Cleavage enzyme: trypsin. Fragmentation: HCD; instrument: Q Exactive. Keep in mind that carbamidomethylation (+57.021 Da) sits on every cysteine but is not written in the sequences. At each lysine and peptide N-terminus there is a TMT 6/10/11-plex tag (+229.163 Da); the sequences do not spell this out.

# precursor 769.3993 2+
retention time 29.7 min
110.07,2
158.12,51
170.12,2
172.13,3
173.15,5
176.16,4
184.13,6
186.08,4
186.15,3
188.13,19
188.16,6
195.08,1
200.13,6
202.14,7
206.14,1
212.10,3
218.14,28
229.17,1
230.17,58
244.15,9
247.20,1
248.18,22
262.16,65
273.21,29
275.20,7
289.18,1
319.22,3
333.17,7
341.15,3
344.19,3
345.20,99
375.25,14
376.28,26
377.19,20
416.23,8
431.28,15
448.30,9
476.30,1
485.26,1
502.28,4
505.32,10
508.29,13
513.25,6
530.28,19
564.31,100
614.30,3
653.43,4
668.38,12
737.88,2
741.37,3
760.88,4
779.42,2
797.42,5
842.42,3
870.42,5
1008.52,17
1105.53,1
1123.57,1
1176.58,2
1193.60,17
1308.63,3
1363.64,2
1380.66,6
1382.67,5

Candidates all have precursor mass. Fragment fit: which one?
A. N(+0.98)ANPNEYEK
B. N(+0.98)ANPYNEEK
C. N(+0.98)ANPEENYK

A, peptide N(+0.98)ANPNEYEK.

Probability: 99%
Marked peaks: cleaved tag (230.17), internal PNE (341.15), b1+ (345.20), y1+ (376.28), b2+ (416.23), a3+ (502.28), y2+ (505.32), b3-NH3+ (513.25), b3+ (530.28), y3+ (668.38), b5+ (741.37), precursor-NH3++ (760.88), y4-H2O+ (779.42), y4+ (797.42), a6+ (842.42), b6+ (870.42), y6+ (1008.52), y7-NH3+ (1105.53), y8-NH3+ (1176.58), y8+ (1193.60)